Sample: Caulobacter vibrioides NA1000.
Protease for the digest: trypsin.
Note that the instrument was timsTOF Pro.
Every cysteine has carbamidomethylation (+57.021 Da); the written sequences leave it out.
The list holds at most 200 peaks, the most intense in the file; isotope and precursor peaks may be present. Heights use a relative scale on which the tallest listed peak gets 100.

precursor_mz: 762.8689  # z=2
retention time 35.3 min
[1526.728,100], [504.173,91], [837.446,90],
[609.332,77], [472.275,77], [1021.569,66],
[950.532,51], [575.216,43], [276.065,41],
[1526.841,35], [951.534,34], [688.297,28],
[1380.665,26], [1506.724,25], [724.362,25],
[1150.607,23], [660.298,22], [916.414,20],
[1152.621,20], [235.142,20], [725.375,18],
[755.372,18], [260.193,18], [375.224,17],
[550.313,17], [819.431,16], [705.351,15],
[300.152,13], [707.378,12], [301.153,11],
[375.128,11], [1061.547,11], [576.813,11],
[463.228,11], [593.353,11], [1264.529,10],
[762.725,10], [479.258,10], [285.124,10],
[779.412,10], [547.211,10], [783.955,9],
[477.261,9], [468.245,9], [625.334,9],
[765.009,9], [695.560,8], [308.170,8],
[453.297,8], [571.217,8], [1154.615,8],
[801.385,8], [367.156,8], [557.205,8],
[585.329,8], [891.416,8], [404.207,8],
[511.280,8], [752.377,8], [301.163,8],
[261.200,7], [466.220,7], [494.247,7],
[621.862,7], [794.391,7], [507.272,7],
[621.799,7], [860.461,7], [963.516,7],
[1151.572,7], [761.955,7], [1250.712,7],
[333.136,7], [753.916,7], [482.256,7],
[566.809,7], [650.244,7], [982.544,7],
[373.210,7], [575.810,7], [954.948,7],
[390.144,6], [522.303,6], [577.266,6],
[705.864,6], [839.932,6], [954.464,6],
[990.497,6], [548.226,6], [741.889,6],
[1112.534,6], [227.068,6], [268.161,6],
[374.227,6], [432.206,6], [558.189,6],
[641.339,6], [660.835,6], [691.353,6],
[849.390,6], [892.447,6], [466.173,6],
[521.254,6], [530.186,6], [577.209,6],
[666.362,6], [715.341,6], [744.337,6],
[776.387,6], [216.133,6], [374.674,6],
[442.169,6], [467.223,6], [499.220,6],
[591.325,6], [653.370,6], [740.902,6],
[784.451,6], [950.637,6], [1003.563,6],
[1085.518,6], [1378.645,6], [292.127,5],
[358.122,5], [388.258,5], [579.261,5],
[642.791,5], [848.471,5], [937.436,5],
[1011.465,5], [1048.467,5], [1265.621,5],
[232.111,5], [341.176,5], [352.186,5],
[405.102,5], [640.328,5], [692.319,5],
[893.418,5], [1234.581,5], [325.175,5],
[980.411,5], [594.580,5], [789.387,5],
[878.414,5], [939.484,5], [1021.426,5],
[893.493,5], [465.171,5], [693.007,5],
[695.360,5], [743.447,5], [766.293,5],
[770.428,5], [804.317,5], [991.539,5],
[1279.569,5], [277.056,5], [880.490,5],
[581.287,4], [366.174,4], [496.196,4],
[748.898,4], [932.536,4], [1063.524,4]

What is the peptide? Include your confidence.
DCVEAILDHPDIK (confidence 99%)

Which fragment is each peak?
  260.193 y2
  276.065 b2
  375.128 b3
  375.224 y3
  463.228 int. LDHP
  465.171 int. DHPD
  472.275 y4
  479.258 int. ILDH
  504.173 b4
  511.280 y9^2+
  557.205 b5-18
  566.809 y10-18^2+
  575.216 b5
  575.810 y10^2+
  591.325 y5-18
  609.332 y5
  625.334 y11^2+
  660.298 a6
  688.297 b6
  705.351 y12^2+
  724.362 y6
  801.385 b7
  819.431 y7-18
  837.446 y7
  916.414 b8
  932.536 y8-18
  950.532 y8
  951.534 y8 M+1
  1003.563 y9-18
  1021.569 y9
  1150.607 y10
  1378.645 b12

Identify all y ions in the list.
y2, y3, y4, y5, y6, y7, y8, y9, y10, y11 and y12.